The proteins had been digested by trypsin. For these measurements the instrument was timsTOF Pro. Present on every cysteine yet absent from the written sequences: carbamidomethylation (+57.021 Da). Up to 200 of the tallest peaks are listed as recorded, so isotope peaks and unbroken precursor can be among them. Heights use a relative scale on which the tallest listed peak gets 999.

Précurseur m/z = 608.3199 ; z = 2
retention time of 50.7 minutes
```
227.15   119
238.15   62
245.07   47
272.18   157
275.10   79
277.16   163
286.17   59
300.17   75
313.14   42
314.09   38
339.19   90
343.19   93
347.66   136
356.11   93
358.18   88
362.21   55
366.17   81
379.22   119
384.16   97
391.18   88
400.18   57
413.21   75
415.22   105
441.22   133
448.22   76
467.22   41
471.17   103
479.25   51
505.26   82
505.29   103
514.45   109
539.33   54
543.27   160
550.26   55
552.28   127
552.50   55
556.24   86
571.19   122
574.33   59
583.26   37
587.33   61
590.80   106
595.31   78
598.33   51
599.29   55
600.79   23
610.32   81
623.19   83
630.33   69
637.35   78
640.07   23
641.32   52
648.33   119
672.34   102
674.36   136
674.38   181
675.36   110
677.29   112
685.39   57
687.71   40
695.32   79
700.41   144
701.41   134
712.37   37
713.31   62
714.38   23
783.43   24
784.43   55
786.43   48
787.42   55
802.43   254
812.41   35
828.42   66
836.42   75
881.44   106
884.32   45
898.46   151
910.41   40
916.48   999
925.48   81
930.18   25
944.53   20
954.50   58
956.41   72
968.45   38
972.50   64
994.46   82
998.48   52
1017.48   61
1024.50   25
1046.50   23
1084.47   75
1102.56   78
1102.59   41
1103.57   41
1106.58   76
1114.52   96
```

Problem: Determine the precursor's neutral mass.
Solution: 1214.625 Da, i.e. (m/z − 1.00728) × 2.

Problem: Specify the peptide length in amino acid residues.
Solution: Its length is 10 residues.

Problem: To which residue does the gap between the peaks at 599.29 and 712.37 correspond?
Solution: Gap of 113.08 observed, consistent with residue mass 113.08 for leucine or isoleucine (L/I).

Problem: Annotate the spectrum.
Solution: 391.18 is y3, 674.38 is y6, 802.43 is y7, 916.48 is y8, 1102.56 is y9, 300.17 is b2, 599.29 is b5, 712.37 is b6, 784.43 is y7-H2O, 898.46 is y8-H2O, 543.27 is y9-NH3++, 272.18 is a2

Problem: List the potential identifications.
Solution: {"IWNQGLIDEK": "99%"}

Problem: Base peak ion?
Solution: The ion y8 gives the peak at m/z 916.48; it corresponds to the last 8 residues (NQGLIDEK), charge 1+.

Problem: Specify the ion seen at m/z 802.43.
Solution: The identity of the m/z 802.43 peak is y7: the last 7 residues (QGLIDEK), charge 1+.

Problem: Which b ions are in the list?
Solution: b2, b5 and b6.

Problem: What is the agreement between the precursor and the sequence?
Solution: From the calculated m/z, 608.3220, an error of -3.5 ppm follows.